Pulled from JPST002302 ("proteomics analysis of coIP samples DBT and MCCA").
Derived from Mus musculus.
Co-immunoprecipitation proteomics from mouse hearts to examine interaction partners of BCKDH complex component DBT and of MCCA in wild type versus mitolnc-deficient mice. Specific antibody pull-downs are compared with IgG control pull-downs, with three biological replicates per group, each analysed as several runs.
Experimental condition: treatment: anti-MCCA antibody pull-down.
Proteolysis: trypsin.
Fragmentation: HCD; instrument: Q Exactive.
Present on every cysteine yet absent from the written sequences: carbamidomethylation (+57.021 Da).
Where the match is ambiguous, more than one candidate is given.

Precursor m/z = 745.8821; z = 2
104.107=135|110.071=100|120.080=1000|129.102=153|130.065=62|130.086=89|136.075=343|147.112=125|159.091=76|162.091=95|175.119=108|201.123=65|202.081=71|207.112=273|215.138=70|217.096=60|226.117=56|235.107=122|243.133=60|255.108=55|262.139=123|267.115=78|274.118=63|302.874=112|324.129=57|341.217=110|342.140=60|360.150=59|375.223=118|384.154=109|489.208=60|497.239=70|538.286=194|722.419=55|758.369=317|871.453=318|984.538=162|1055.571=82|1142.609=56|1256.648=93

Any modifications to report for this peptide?
Nope.

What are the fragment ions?
- 147.112: y1 +K
- 262.139: y2 +D
- 375.223: y3 +L
- 538.286: y4 +Y
- 758.369: y6 +GY
- 871.453: y7 +I
- 984.538: y8 +I
- 1055.571: y9 +A
- 1142.609: y10 +S
- 1256.648: y12 +GG
- 235.107: b2 +FS
- 129.102: y1-H2O
- 130.086: y1-NH3
- 217.096: b2-H2O
- 274.118: b3-H2O
- 489.208: b6-H2O
- 207.112: a2
- 202.081: internal SGG
- 384.154: internal GYY
- 497.239: internal IGYY
- 120.080: Imm-F
- 136.075: Imm-Y

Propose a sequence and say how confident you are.
FSGGSAIIGYYLDK
Match confidence: 0.99
Close rivals: none in contention

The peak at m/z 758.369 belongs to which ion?
Peak at m/z 758.369, assigned y6: the last 6 residues (GYYLDK), charge 1+.

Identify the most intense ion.
For m/z 120.080, the assignment is Imm-F: the immonium ion of phenylalanine.

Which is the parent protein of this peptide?
Myomesin 2 (Myom2, Q14BI5), residues 736 to 749.